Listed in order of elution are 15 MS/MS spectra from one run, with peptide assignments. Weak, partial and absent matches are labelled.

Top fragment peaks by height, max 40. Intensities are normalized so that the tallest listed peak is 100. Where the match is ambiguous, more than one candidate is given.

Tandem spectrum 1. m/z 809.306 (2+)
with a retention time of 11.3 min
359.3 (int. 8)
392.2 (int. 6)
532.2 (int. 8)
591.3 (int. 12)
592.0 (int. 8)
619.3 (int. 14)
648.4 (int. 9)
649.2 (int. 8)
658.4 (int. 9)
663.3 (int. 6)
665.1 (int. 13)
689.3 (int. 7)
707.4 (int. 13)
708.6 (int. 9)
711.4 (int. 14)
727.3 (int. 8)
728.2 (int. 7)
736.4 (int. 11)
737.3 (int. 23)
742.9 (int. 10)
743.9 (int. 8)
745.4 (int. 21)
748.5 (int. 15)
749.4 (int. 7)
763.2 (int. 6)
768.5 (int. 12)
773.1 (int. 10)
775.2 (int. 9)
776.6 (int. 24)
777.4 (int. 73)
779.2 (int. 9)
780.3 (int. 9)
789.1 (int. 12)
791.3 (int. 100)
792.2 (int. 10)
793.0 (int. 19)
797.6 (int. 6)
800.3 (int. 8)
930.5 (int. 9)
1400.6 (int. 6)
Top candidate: no reliable match
Neutral mass: 1616.597 Da

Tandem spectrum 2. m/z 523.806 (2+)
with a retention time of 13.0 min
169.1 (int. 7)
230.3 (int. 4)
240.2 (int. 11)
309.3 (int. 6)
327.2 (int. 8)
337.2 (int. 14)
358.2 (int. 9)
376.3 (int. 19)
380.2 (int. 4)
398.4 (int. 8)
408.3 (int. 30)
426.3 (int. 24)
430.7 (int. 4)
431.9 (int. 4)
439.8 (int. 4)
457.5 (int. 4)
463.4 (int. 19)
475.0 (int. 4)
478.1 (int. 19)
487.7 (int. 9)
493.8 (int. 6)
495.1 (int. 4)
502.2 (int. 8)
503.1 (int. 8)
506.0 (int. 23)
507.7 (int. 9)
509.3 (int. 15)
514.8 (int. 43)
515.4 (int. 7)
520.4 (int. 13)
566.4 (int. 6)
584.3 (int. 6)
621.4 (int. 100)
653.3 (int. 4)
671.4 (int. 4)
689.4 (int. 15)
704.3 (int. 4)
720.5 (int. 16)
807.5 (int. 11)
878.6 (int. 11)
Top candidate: (ac)-AAAAVSSAK(tmt)
P(correct): 45%
Next best: (ac)-AAAAVSASK(tmt) (confidence 5%)
Neutral mass: 1045.597 Da
Marked peaks, assuming the first:
309.3  b4-H2O
327.2  b4
376.3  y1
398.4  a5
408.3  b5-H2O
426.3  b5
431.9  y7^2
514.8  p-H2O^2
621.4  y4
653.3  b8-H2O
671.4  b8
720.5  y5

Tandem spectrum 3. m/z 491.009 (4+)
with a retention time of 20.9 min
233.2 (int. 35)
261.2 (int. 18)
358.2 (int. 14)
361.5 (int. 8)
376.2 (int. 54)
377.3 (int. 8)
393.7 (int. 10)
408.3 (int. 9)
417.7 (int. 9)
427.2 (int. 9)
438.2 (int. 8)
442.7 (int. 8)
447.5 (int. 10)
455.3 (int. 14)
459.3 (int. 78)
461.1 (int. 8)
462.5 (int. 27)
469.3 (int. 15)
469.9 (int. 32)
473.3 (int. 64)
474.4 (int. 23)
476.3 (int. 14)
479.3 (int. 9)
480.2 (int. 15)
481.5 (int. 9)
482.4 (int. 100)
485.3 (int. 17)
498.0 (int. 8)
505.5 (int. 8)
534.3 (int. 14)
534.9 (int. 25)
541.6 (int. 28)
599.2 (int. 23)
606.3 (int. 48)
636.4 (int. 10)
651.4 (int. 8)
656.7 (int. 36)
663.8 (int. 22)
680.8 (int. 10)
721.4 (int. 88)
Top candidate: unknown
Neutral mass: 1960.007 Da

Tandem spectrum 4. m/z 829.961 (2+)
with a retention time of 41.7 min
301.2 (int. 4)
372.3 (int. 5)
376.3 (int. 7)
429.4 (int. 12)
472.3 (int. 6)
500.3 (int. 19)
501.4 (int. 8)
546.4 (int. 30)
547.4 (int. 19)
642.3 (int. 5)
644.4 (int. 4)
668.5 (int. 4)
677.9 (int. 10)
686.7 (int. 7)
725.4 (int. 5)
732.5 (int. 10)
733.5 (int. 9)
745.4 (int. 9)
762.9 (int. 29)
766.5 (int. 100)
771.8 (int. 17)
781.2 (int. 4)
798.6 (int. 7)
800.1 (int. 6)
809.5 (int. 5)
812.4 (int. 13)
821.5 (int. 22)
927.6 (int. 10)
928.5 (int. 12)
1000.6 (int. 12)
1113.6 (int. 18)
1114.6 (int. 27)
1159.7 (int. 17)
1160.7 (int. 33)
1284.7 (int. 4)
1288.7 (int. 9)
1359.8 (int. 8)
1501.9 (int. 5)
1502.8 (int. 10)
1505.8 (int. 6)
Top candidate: unknown
Neutral mass: 1657.907 Da

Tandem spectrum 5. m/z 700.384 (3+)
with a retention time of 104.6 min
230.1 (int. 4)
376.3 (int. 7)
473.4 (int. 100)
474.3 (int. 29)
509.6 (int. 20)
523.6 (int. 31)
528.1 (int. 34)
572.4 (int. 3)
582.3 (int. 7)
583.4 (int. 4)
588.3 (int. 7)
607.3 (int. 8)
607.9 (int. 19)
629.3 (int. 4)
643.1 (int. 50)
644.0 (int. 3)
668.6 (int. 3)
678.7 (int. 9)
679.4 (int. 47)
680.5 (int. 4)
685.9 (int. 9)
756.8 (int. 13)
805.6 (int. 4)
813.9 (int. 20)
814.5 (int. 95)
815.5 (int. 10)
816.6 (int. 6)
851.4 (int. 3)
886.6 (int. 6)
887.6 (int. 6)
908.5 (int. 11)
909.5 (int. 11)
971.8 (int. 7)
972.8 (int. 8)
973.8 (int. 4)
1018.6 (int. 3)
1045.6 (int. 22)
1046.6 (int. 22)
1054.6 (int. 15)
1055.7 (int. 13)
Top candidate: (tmt)-MITEFGHPAAINDPK(tmt)
P(correct): 98%
Calculated monoisotopic mass: 2098.1287 Da
Bonds covered: 8 of 14
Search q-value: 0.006
Organism: Homo sapiens
Neutral mass: 2098.130 Da
Marked peaks:
376.3  y1
473.4  y2
523.6  b7^2
528.1  y8^2
588.3  y3
607.3  b9^2
643.1  b10^2
756.8  b12^2
813.9  b13^2 or y13^2
815.5  y5
816.6  y5 iso1
851.4  b5
886.6  y6
908.5  b6
1045.6  b7
1054.6  y8

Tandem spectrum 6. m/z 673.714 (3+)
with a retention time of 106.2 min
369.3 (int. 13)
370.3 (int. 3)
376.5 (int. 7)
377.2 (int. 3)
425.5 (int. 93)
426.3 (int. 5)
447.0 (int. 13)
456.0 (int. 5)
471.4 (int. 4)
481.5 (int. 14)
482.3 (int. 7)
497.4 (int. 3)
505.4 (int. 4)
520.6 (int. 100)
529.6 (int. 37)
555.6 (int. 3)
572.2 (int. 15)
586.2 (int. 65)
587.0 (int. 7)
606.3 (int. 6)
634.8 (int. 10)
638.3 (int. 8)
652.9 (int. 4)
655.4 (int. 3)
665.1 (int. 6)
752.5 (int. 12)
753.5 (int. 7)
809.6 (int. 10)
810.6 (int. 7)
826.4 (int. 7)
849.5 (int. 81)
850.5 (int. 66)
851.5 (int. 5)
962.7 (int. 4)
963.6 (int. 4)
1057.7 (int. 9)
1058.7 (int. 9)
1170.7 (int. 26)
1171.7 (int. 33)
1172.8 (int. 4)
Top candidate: (tmt)-LQPQITM(ox)IPPSAQPPR
P(correct): 99%
Calculated monoisotopic mass: 2018.1186 Da
Bonds covered: 9 of 15
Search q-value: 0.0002
Organism: Homo sapiens
Neutral mass: 2018.120 Da
Marked peaks:
369.3  y3
370.3  y3 iso1
425.5  y8^2
471.4  b2
497.4  y4
529.6  b7^2
555.6  y10^2
586.2  b8^2
634.8  b9^2
638.3  y6-NH3
655.4  y6
752.5  y7
753.5  y7 iso1
809.6  b5
810.6  b5 iso1
849.5  y8
962.7  y9
1057.7  b7
1170.7  b8

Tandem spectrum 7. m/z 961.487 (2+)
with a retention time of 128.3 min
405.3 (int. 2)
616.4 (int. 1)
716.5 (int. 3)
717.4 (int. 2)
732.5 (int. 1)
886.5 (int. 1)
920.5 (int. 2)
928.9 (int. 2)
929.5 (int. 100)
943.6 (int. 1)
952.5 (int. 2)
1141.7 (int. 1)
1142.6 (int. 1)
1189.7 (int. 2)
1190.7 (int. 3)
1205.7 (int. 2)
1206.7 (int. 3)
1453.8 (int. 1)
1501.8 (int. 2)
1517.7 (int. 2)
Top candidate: unidentified
Neutral mass: 1920.959 Da

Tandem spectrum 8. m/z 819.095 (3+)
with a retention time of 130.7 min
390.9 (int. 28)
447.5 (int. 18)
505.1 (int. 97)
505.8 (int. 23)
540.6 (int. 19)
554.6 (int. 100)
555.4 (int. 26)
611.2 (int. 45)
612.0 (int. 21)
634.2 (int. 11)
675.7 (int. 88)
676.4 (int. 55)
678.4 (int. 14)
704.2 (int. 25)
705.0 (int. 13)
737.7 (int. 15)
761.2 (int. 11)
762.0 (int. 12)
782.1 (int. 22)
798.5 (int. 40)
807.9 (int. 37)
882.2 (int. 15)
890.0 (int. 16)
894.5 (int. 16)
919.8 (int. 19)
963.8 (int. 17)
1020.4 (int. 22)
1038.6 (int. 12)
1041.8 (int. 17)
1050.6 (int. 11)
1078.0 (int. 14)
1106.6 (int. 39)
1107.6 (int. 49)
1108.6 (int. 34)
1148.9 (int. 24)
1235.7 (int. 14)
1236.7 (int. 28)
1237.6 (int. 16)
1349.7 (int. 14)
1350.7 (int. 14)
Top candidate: unidentified
Neutral mass: 2454.263 Da

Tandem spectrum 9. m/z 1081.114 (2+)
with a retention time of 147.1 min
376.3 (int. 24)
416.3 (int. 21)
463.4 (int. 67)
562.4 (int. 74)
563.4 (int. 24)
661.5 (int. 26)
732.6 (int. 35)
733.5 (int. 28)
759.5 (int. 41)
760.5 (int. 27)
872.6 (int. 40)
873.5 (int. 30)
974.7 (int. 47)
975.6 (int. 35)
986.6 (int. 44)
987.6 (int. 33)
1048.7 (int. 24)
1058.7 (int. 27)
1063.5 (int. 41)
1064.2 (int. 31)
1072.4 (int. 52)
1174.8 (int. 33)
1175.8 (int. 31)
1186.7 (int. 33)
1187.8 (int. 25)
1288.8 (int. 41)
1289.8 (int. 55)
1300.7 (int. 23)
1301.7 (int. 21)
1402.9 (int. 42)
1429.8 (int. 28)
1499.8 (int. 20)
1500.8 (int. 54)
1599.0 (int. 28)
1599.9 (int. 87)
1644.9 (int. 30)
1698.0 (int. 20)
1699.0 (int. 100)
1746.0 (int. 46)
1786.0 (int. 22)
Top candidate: (tmt)-WTNQLNSLNQAVVSK(tmt) as its M+1 isotope
P(correct): 90%
Calculated monoisotopic mass: 2159.2104 Da
Bonds covered: 11 of 14
Neutral mass: 2160.213 Da (M+1 peak)
Marked peaks:
376.3  y1
416.3  b1
463.4  y2
562.4  y3
563.4  y3 iso1
661.5  y4
732.6  y5
759.5  b4
872.6  b5
974.7  y7
975.6  y7 iso1
986.6  b6
987.6  b6 iso1
1174.8  y9
1186.7  b8
1187.8  b8 iso1
1288.8  y10
1300.7  b9
1301.7  b9 iso1
1499.8  b11
1599.0  b12
1698.0  b13

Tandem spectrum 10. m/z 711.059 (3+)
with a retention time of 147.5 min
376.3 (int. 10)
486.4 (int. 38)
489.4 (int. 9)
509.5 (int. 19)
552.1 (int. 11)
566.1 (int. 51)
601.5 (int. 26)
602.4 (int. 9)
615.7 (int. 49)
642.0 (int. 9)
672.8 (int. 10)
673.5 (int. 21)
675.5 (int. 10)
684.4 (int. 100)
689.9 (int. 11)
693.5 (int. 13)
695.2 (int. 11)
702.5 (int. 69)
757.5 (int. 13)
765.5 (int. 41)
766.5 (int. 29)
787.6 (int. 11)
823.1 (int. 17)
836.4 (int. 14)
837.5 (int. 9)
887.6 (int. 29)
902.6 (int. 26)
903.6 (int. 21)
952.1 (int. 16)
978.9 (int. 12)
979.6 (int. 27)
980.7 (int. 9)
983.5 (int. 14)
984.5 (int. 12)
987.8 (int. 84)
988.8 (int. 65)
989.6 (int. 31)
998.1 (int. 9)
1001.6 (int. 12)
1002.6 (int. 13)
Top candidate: no reliable match
Neutral mass: 2130.155 Da

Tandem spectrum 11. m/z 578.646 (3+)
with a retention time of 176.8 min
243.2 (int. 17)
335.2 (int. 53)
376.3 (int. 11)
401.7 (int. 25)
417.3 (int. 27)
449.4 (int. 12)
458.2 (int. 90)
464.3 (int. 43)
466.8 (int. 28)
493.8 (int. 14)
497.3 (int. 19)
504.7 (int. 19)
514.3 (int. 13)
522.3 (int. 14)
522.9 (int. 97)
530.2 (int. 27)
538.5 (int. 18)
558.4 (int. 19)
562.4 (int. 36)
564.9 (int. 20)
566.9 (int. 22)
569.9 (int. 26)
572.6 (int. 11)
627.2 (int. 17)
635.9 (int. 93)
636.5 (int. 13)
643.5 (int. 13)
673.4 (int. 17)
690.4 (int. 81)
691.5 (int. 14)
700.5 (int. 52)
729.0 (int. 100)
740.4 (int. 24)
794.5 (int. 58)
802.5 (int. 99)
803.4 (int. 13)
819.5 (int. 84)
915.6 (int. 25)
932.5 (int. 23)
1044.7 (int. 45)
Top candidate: no confident match
Neutral mass: 1732.916 Da

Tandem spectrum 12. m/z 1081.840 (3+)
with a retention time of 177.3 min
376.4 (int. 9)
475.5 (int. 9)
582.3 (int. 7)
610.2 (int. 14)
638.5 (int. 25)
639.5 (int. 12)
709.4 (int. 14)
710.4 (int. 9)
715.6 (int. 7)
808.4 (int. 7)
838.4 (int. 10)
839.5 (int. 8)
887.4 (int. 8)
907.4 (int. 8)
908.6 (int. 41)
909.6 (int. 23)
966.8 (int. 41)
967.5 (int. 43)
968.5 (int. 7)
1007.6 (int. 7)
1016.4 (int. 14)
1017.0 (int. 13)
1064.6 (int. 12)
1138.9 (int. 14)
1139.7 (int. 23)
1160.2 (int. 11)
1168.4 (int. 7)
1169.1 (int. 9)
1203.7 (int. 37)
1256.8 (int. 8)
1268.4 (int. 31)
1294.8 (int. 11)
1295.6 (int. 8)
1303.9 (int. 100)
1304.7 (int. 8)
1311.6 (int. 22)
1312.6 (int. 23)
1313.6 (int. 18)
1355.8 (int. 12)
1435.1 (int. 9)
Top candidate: no confident match
Neutral mass: 3242.498 Da

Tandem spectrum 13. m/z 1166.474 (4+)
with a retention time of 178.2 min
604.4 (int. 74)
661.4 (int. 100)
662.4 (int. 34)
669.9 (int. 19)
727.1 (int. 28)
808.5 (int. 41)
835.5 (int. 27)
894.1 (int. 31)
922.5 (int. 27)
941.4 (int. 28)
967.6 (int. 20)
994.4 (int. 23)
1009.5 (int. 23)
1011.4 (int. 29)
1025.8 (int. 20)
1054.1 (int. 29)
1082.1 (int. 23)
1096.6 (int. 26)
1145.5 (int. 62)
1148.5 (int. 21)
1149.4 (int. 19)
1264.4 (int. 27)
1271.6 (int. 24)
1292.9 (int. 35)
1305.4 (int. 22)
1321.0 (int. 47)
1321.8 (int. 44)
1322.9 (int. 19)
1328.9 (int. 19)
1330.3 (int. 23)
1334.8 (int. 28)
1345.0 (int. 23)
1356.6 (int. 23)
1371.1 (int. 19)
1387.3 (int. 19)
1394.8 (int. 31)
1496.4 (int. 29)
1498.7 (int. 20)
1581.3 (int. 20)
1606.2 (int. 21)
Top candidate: none found
Neutral mass: 4661.867 Da

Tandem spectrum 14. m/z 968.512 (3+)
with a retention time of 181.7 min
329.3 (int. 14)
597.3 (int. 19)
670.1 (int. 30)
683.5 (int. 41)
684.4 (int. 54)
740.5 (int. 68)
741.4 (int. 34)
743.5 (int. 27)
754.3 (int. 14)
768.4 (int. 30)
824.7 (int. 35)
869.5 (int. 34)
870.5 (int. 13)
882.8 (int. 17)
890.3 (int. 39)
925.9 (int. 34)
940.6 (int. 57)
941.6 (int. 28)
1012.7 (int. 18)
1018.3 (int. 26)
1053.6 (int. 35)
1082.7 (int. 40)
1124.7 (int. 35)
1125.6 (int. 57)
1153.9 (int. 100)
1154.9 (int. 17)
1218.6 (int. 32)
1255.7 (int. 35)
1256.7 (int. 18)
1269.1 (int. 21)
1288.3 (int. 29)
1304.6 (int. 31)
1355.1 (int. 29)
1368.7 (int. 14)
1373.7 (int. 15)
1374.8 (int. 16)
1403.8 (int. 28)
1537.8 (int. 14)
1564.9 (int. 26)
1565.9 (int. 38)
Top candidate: unknown
Neutral mass: 2902.514 Da

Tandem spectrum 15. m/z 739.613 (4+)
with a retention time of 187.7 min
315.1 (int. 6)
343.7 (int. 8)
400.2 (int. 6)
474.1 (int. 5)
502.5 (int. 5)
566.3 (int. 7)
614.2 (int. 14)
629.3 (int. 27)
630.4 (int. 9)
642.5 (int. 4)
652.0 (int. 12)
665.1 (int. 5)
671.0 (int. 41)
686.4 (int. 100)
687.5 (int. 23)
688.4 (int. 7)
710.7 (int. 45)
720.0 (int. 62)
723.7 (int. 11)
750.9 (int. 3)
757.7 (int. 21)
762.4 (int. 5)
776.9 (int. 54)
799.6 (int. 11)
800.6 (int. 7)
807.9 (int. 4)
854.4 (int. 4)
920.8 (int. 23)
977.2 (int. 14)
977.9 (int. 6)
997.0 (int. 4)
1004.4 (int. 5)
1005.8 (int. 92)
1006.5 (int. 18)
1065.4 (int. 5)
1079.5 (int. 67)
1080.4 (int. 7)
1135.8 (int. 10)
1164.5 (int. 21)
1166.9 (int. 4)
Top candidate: (tmt)-YSHDFNFHINYGDLGFLGPEDLR
P(correct): 80%
Neutral mass: 2954.423 Da
Marked peaks:
315.1  y5^2
343.7  y6^2
400.2  y7^2
502.5  y9^2
614.2  b13^3
629.3  y5
630.4  y5 iso1
652.0  b14^3
671.0  b15^3
686.4  y6
687.5  y6 iso1
720.0  b16^3
757.7  b17^3
776.9  b18^3
799.6  y7
800.6  y7 iso1
920.8  b13^2
977.2  b14^2
1005.8  b15^2
1135.8  b17^2
1164.5  b18^2

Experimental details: Origin (species): Homo sapiens. The sample: run type: fraction series; strain: Jurkat; material: cells; health: T-cell acute lymphoblastic leukemia cell line; time: 4 hours; tmt channels: vehicle (DMSO) x3, ALV1 1 µM, ALV2 1 µM; fraction: 15. Proteins were proteolysed with trypsin. Instrument and fragmentation method: Orbitrap Fusion Lumos, CID. Fragments were measured at unit resolution, so match them within 0.5 m/z.